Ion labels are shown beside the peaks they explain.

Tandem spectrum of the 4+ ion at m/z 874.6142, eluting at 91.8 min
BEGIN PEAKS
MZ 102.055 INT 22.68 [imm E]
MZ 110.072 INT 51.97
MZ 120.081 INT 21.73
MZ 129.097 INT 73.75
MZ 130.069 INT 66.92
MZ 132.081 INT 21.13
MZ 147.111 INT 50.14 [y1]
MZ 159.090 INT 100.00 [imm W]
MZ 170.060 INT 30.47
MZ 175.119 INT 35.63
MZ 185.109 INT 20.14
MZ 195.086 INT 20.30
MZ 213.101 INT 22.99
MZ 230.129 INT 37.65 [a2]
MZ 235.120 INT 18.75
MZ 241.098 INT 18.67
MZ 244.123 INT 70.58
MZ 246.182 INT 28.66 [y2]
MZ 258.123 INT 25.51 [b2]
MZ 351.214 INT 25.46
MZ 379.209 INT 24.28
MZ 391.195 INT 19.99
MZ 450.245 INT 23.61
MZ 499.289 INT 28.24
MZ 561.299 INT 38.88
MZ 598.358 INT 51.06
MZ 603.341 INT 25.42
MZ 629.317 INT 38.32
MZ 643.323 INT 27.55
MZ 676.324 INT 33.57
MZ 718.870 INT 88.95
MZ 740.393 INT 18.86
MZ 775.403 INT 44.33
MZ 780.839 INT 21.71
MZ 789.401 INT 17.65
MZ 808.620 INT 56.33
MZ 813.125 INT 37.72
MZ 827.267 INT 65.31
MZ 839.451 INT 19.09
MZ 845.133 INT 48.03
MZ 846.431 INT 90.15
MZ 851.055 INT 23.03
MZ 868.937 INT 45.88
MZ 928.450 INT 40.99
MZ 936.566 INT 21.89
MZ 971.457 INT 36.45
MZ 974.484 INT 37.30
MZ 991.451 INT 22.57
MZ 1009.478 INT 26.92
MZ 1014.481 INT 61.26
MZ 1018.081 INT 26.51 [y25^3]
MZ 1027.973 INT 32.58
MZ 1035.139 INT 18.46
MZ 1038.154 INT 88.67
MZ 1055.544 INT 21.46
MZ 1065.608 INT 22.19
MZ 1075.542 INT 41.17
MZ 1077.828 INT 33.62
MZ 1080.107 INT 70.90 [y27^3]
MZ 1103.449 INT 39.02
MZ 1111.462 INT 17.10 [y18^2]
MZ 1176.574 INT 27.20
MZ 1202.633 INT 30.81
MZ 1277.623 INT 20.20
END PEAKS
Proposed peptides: {"WAGEDEEDDVKDNWDDEEEEEEVKEAEVK": "tentative"}
Neutral mass: 3494.428 Da

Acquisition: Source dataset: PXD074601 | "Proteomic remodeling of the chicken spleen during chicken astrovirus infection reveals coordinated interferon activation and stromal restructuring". Species: Gallus gallus. Conditions of this sample: strain: specific-pathogen-free White Leghorn; material: spleen; time: 4 days post-infection. Enzymatic digestion was performed using trypsin. The measurements were made on Q Exactive.